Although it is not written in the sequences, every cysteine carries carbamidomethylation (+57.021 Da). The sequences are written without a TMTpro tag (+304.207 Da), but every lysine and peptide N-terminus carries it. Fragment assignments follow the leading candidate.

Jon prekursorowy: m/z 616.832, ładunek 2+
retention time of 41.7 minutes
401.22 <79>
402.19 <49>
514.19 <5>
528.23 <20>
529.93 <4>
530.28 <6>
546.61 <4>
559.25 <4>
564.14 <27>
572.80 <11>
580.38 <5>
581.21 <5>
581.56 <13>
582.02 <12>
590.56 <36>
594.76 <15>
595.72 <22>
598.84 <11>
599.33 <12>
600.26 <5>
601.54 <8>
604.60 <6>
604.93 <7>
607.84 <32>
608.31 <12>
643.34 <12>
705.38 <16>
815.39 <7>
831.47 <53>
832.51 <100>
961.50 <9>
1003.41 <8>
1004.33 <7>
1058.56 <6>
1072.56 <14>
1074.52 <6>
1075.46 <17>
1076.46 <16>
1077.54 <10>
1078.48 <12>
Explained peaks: 528.23 y5; 643.34 y6; 815.39 y8; 705.38 b4; 961.50 b7; 1058.56 b8; 607.84 precursor-H2O²⁺
Likeliest peptide: LGDDAANPR
Conf.: 0.99
Molecular formula: C45[13C]7H86N14[15N]2O18 | Calculated monoisotopic mass: 1231.6482 Da | Cleavages seen: 5 of 8 | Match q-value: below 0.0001 | Neutral mass: 1231.649 Da | Residues whose order the peaks leave open: G2-D3, A5-N7

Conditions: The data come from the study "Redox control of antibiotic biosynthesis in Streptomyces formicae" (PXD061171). The sample under study is from Streptomyces formicae. Experimental condition: material: whole-cell biomass; medium: SFM agar; time: 5 days growth. Enzyme: trypsin. Spectra were acquired by CID fragmentation; the instrument was Orbitrap Eclipse. MS2 resolution: low (0.5 m/z tolerance).